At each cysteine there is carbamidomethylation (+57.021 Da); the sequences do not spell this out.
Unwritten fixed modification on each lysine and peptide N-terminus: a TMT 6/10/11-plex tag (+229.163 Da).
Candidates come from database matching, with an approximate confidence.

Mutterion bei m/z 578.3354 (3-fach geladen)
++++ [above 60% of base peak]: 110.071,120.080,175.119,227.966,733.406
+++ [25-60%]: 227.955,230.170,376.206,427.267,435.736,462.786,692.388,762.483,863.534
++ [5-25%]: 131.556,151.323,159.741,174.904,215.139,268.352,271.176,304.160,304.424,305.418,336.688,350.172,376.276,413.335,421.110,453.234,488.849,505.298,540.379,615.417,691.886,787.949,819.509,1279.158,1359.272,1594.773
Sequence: FQLDHTFTLIIR [0.99]
Modifications: only the fixed ones
Molecular formula: C79[13C]4H130N19[15N]O20
Cleavages seen: 6 of 11
Measured neutral mass: 1731.984 Da
Order not fixed by the main ion series: F1-Q2, L3-D4, T8-I11
Interpreted peaks:
110.071 → Imm-H
120.080 → Imm-F
175.119 → y1
215.139 → internal TL
230.170 → whole tag
271.176 → y2-NH3
350.172 → internal TFT
435.736 → b5^2
505.298 → b2
615.417 → y5
733.406 → b4
762.483 → y6
863.534 → y7

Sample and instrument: Sample source (organism): Drosophila melanogaster. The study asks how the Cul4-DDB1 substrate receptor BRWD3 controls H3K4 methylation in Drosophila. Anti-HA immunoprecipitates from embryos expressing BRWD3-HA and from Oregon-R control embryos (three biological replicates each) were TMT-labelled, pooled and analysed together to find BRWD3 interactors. Sample details: material: embryos; time: 18-24 h after egg laying; extract: anti-HA immunoprecipitation; mixed conditions: BRWD3-HA IP and Oregon-R control IP, 3 replicates each. Enzyme: trypsin. Fragmentation was carried out by HCD, with Orbitrap Fusion as the instrument.